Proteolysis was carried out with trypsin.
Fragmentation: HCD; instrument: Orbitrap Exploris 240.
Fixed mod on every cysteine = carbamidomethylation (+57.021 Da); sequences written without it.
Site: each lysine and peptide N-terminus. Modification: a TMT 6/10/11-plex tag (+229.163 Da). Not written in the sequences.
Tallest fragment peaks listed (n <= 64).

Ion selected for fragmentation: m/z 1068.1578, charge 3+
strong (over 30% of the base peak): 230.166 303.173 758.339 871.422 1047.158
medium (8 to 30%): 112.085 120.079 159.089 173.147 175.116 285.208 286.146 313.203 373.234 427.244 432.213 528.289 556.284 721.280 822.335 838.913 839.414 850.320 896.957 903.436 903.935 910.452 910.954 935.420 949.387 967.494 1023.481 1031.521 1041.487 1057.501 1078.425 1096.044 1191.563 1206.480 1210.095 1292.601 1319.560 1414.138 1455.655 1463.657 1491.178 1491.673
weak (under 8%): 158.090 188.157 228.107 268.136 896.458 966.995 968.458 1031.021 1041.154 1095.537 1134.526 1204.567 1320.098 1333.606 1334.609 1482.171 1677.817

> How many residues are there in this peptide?
21 residues.

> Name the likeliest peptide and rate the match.
M[Oxidation]NESDIWFEEKLQEVECEEQR
Estimated confidence: 99%

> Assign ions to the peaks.
112.085 [imm(R-NH3)]; 120.079 [imm(F)]; 158.090 [y1-NH3]; 159.089 [imm(W)]; 175.116 [y1]; 230.166 [cleaved tag]; 286.146 [y2-NH3]; 303.173 [y2]; 427.244 [b2-CH4SO]; 432.213 [y3]; 556.284 [b3-CH4SO]; 721.280 [y5]; 758.339 [b5-CH4SO]; 822.335 [b5]; 838.913 [y11²⁺]; 839.414 [y11²⁺+i]; 850.320 [y6]; 871.422 [b6-CH4SO]; 903.436 [y12²⁺]; 903.935 [y12²⁺+i]; 935.420 [b6]; 949.387 [y7]; 1041.487 [y14²⁺]; 1057.501 [b7-CH4SO]; 1078.425 [y8]; 1134.526 [y15²⁺]; 1204.567 [b8-CH4SO]; 1206.480 [y9]; 1319.560 [y10]; 1333.606 [b9-CH4SO]; 1334.609 [b9-CH4SO+i]

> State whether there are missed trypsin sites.
Number missed: 1, directly after K11.

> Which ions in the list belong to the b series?
b5 and b6.